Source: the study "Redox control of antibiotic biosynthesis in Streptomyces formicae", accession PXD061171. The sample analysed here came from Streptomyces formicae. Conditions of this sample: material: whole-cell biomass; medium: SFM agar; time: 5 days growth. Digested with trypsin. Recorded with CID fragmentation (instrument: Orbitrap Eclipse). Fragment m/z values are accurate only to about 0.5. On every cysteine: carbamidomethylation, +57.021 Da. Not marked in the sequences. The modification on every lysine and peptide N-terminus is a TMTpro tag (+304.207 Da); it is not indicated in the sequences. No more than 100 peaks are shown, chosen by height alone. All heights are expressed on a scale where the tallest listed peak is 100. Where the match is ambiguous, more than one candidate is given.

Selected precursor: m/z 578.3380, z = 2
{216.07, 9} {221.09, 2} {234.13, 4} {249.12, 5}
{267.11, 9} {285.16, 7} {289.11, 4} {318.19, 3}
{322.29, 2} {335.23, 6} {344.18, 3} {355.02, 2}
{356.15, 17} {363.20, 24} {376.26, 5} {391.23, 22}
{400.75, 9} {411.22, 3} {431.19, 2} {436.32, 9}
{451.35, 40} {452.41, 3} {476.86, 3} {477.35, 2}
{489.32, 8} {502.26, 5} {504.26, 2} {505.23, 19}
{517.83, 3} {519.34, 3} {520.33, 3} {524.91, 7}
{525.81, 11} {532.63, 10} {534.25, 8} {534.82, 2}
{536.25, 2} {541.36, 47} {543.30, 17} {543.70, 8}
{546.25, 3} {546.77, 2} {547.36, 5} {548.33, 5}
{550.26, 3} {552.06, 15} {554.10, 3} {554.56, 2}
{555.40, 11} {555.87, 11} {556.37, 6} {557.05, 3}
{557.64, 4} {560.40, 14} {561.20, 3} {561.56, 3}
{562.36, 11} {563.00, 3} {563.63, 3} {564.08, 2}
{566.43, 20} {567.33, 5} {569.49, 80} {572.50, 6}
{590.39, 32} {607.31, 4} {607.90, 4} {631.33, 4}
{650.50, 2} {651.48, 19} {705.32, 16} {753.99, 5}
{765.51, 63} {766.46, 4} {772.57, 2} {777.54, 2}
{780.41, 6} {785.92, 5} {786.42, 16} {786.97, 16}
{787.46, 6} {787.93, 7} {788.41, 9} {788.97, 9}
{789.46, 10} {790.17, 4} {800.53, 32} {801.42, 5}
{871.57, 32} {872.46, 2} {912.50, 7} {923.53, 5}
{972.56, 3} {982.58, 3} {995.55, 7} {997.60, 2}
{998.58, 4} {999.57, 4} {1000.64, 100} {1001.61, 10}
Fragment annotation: 267.11 y2-H2O, 285.16 y2, 356.15 y3, 376.26 b1, 489.32 b2, 548.33 y5-H2O, 562.36 a3, 566.43 y5, 567.33 y5 M+1, 569.49 precursor-H2O++, 590.39 b3, 780.41 y7, 800.53 b5, 801.42 b5 M+1, 871.57 b6, 872.46 b6 M+1, 982.58 b7-H2O, 1000.64 b7, 1001.61 b7 M+1
Best hit: ALTPIAEH
Posterior probability: 98%
Lower-ranked matches: none
Modified residues: only the fixed ones
Elemental formula: C46[13C]7H87N11[15N]2O15
Mass error: -0.5 ppm
Bonds covered: 6 of 7
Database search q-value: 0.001
From protein: Transcriptional regulator, MarR family (KY5_5522c, A0A291QFG2)
Location: 143-150
Species: Streptomyces formicae
Peptide ends: one end was not made by the enzyme